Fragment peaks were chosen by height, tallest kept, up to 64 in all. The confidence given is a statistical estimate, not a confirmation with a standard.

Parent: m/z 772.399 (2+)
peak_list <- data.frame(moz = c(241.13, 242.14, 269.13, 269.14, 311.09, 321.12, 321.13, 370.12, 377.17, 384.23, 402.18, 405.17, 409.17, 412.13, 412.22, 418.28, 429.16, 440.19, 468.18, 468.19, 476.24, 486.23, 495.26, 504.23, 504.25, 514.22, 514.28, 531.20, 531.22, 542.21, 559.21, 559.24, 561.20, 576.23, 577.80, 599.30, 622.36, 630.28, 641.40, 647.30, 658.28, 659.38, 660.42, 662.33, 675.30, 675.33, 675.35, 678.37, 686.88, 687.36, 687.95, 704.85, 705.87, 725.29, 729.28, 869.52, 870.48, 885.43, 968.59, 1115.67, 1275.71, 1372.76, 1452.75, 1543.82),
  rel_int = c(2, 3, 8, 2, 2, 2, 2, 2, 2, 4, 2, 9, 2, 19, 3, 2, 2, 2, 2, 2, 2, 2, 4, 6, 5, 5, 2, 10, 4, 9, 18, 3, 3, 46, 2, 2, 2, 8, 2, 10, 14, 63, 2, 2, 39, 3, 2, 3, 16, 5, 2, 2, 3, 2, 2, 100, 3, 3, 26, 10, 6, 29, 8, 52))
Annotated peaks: {"418.28": "y4", "659.38": "y7 +PGS", "869.52": "y9 +PI", "968.59": "y10 +V", "1115.67": "y11 +F", "1275.71": "y12 +C[Carbamidomethyl]", "1372.76": "y13 +P", "686.88": "y13²⁺", "269.13": "b2 +[Carbamidomethyl]-NP", "429.16": "b3 +C[Carbamidomethyl]", "576.23": "b4 +F", "675.30": "b5 +V", "885.43": "b7 +PI", "678.37": "y13-NH3²⁺", "412.13": "b3-NH3", "559.21": "b4-NH3", "658.28": "b5-NH3", "241.13": "a2", "1543.82": "p", "412.22": "int. PGSGL"}
Leading candidate: [Carbamidomethyl]-NPC[Carbamidomethyl]FVPIPGSGLTK [very low]
Neutral mass: 1542.783 Da

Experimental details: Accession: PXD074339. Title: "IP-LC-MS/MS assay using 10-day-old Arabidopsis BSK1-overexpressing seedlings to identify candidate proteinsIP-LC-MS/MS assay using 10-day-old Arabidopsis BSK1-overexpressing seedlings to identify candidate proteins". Sample species: Arabidopsis thaliana. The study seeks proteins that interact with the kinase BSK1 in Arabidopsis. Sample conditions: material: seedlings; time: 10 days; extract: anti-GFP immunoprecipitation. The peptides result from digestion with trypsin. Fragment spectra were generated by CID and measured on timsTOF Pro.